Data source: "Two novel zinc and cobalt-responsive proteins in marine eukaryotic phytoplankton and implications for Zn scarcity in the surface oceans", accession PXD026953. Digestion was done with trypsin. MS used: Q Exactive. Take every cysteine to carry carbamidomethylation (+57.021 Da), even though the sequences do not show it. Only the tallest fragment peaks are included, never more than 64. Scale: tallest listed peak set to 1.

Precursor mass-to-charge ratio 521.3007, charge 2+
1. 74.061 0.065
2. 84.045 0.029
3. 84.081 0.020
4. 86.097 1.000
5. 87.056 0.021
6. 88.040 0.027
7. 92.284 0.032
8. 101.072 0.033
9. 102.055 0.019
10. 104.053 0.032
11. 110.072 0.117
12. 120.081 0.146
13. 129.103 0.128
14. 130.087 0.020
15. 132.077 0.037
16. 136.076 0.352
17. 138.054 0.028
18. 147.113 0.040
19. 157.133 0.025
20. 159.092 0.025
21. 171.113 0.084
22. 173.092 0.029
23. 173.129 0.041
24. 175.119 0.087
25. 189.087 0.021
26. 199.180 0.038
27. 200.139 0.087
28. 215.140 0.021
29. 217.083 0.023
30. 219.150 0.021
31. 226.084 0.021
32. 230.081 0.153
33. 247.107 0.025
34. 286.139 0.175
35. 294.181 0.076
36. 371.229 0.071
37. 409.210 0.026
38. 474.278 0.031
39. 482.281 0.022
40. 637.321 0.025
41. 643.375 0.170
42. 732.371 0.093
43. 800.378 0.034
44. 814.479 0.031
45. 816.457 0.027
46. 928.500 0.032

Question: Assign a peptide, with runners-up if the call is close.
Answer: LGDLPGLTQK (confidence 0.95)

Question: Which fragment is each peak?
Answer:
ion	m/z
y(1)	147.11
y(6)	643.38
y(9)	928.50
b(2)	171.11
b(3)	286.14
y(1)-H2O	129.10
y(1)-NH3	130.09
int(LT)	215.14
Imm-T	74.06
Imm-Q-NH3	84.05
Imm-K-NH3	84.08
Imm-L/I	86.10
Imm-D	88.04
Imm-Q	101.07

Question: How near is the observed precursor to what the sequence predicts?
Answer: Using the theoretical m/z of 521.3006, one obtains an error of +0.2 ppm.